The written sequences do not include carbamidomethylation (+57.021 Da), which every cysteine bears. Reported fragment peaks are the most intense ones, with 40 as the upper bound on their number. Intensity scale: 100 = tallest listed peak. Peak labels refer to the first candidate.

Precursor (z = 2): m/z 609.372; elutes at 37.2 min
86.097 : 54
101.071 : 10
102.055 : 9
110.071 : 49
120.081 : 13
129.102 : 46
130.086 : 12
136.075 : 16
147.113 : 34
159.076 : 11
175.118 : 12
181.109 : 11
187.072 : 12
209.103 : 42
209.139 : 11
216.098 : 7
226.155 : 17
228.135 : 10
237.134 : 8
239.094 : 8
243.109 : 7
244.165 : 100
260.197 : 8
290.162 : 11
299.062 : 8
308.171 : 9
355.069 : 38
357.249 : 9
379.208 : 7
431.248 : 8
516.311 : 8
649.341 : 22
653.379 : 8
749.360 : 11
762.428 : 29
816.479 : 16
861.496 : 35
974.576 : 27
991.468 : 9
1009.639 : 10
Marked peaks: 147.113 is y1, 244.165 is y2, 357.249 is y3, 1009.639 is y10, 209.103 is b2, 308.171 is b3, 649.341 is b7, 762.428 is b8, 861.496 is b9, 431.248 is b9²⁺, 974.576 is b10, 129.102 is y1-H2O, 130.086 is y1-NH3, 226.155 is y2-H2O, 290.162 is b3-H2O, 181.109 is a2, 228.135 is VQ internal, 243.109 is QGG internal, 86.097 is imm L/I, 101.071 is imm Q, 110.071 is imm H
Peptide candidates: {"HAVQGGVIVIPK": 0.99}
Theoretical neutral mass: 1216.7292 Da
Share of listed intensity explained: 71%
Protein: NADP-dependent oxidoreductase domain-containing protein (A0A7M7J2H6)
Protein positions: 287-298
Protein's organism: Nasonia vitripennis
Neutral mass: 1216.729 Da
Stretches of unproven order: H1-A2, Q4-V7

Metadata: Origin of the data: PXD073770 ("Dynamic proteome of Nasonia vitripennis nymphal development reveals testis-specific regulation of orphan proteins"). Sample origin: Nasonia vitripennis. Proteins were subjected to digestion with trypsin. The experiment used Q Exactive HF as its mass spectrometer.